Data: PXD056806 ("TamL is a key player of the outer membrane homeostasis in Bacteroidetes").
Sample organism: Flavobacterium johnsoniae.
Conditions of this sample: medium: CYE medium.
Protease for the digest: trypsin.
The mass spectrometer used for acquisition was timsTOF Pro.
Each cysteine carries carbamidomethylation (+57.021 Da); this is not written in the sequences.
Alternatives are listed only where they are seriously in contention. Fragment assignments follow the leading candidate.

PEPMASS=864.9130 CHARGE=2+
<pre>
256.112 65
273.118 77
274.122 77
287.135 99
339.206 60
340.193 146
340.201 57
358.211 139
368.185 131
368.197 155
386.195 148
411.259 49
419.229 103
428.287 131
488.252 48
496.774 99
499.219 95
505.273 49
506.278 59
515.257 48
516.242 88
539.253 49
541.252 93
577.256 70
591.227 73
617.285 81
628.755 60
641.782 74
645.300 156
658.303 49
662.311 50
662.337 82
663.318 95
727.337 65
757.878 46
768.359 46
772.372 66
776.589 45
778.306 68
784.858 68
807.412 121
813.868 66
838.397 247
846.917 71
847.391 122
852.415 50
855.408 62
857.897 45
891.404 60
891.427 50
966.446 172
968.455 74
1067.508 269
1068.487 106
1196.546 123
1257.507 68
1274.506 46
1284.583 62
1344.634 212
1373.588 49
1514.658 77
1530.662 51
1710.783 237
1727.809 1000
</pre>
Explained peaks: {"y9+": 1067.508, "y7+": 838.397, "y8+": 966.446, "b6-NH3+": 645.300, "b4-H2O+": 368.197, "y10+": 1196.546, "b5-NH3+": 516.242, "b3+": 273.118, "b6+": 662.311, "b8+": 891.427, "y4+": 539.253, "b5-H2O+": 515.257}
Candidates: {"TNGIFQ[Deamidated]TQADIDNYK": "fair"}
Precursor neutral mass: 1727.811 Da